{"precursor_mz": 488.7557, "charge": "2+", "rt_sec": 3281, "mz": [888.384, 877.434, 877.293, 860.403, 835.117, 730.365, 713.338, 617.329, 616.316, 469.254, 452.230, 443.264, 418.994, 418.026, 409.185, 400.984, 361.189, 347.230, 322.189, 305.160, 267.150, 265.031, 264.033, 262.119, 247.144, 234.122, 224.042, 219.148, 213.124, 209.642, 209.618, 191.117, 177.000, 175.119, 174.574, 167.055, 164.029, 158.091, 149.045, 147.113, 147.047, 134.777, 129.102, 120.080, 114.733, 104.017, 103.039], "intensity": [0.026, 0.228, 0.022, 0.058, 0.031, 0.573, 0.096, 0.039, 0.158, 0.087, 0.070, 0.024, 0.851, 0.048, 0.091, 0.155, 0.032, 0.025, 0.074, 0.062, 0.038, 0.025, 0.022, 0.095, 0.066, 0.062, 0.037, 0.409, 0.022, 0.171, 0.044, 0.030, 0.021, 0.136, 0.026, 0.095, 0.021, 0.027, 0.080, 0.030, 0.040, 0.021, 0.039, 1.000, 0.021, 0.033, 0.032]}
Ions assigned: y1 at 175.119; y2 at 322.189; y3 at 469.254; y5 at 730.365; y6 at 877.434; b2 at 247.144; b3 at 361.189; y1-NH3 at 158.091; y2-NH3 at 305.160; y3-NH3 at 452.230; y5-NH3 at 713.338; y6-NH3 at 860.403; a2 at 219.148; int FN-CO at 234.122; int FN at 262.119; int FNF at 409.185; Imm-F at 120.080
Possible sequences: {"VFNFFFR": 0.99}
Chemical formula: C51H65N11O9
Theoretical neutral mass: 975.4967 Da
Precursor mass error: +0.2 ppm
Explained intensity: 59%
Bond coverage: 6 of 6
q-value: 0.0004
Precursor neutral mass: 975.497 Da

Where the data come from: The digestion used trypsin. The data come from Q Exactive HF.